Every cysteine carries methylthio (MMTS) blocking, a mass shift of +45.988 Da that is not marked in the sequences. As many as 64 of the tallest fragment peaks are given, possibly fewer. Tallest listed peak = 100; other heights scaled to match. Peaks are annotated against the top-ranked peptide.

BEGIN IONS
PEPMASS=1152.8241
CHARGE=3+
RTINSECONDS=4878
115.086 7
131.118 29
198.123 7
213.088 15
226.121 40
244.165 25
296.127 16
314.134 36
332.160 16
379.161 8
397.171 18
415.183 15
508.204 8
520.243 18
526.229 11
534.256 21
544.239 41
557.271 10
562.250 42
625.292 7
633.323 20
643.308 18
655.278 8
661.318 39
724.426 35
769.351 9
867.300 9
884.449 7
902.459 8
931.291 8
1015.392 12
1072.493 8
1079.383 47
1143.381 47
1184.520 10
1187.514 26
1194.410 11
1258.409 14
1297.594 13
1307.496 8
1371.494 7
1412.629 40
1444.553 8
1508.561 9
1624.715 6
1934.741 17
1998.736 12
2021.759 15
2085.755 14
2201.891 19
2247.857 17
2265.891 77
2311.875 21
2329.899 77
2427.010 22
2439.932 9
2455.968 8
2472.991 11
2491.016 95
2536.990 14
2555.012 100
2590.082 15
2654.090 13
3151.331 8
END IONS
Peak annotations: 244.17 = y2; 520.24 = y4; 931.29 = y7; 1143.38 = y9; 1258.41 = y10; 1371.49 = y11; 1508.56 = y12; 1998.74 = y16; 2085.76 = y17; 2329.90 = y19; 2555.01 = y21; 2654.09 = y22; 902.46 = b8; 867.30 = y7-CH4SO; 1079.38 = y9-CH4SO; 1194.41 = y10-CH4SO; 1307.50 = y11-CH4SO; 1444.55 = y12-CH4SO; 1934.74 = y16-CH4SO; 2265.89 = y19-CH4SO; 2311.88 = y19-H2O; 2439.93 = y20-H2O; 2491.02 = y21-CH4SO; 2536.99 = y21-H2O; 2590.08 = y22-CH4SO; 3151.33 = y27-CH4SO; 884.45 = b8-H2O; 314.13 = int PDT; 332.16 = int PFS; 415.18 = int PDTT; 544.24 = int PFSPD; 557.27 = int PQPFS; 562.25 = int PDTTF; 661.32 = int PDTTFV
Assignment: IQPDTTFVPQPFSPDMFHLDPDM[+15.9949]CDM[+15.9949]EPK [0.40]
Neutral mass: 3455.450 Da

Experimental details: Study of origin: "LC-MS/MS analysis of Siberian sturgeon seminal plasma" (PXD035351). This one is from Acipenser baerii. Conditions of this sample: material: seminal plasma; treatment: LH-RH injection. Digestion was done with trypsin. Instrument = Orbitrap Exploris 480.